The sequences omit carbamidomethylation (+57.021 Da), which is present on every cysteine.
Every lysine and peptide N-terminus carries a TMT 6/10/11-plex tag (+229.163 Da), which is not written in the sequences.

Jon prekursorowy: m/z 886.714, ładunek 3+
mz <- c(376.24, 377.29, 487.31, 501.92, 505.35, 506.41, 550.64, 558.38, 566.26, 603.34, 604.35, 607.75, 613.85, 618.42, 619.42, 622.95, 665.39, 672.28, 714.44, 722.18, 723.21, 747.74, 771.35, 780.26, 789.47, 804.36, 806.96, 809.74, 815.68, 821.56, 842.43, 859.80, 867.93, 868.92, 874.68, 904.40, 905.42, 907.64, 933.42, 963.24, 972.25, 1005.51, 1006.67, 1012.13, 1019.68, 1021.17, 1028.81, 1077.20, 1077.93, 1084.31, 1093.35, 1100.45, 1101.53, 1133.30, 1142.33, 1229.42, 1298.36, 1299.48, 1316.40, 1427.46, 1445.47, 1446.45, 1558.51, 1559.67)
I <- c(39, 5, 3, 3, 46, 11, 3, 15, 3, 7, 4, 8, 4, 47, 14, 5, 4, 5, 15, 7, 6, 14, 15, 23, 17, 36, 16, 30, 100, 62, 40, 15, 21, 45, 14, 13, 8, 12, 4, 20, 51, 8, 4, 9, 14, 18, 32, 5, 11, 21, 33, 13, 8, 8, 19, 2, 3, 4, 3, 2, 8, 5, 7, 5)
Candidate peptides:
1. DSGNWDTS(ph)GSELS(ph)EGELEK [probable]
2. DSGNWDT(ph)SGSELS(ph)EGELEK [outside chance]
Same sequence; the site is what is uncertain.
Theoretical neutral mass: 2657.1189 Da
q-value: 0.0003
Source protein: Pre-mRNA-processing factor 40 homolog A (PRPF40A, O75400)
Position in protein: 926-944
Taxon: Homo sapiens
Measured neutral mass: 2657.120 Da
Order not fixed by the main ion series: D1-N4, S8-G9, G15-E16
Annotation, assuming the first: 972.25 = b16-H3PO4++, 618.42 = y3+, 505.35 = y2+, 868.92 = y13-H2O++, 376.24 = y1+, 804.36 = y5+, 1093.35 = b18-H3PO4++, 1028.81 = y15++ or b17-H3PO4++, 780.26 = b12++, 1142.33 = b18++, 1021.17 = b16++, 789.47 = b5+, 714.44 = b11-H2O++, 558.38 = y8-H3PO4++, 1019.68 = y15-H2O++, 619.42 = y3+ iso1, 904.40 = b6+, 1100.45 = y7+, 907.64 = b15-H3PO4++, 506.41 = y2+ iso1, 1012.13 = b16-H2O++, 1005.51 = b7+, 1101.53 = y7+ iso1, 905.42 = b6+ iso1, 1445.47 = b11+, 603.34 = b4+, 1558.51 = b12+, 1446.45 = b11+ iso1, 1559.67 = b12+ iso1, 377.29 = y1+ iso1, 622.95 = y9-H3PO4++, 1006.67 = b7+ iso1, 1299.48 = b10-NH3+, 933.42 = y6+, 604.35 = b4+ iso1, 487.31 = y2-H2O+, 566.26 = b9-H3PO4++, 1316.40 = b10+, 501.92 = y7-H3PO4++, 1229.42 = b9+, 1427.46 = b11-H2O+

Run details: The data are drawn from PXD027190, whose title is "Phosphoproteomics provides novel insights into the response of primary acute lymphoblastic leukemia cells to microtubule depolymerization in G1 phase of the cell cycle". Biological source: Homo sapiens. Sample details: strain: ALL-5 primary acute lymphoblastic leukemia cells; material: cells (G1 phase, elutriated); health: acute lymphoblastic leukemia; medium: Iscove's Modified Dulbecco's Medium with supplements; extract: phosphopeptide enriched (TiO2 and Fe-NTA). The enzyme used for digestion was trypsin. For these measurements the instrument was Orbitrap Fusion Lumos. MS2 resolution: low (0.5 m/z tolerance).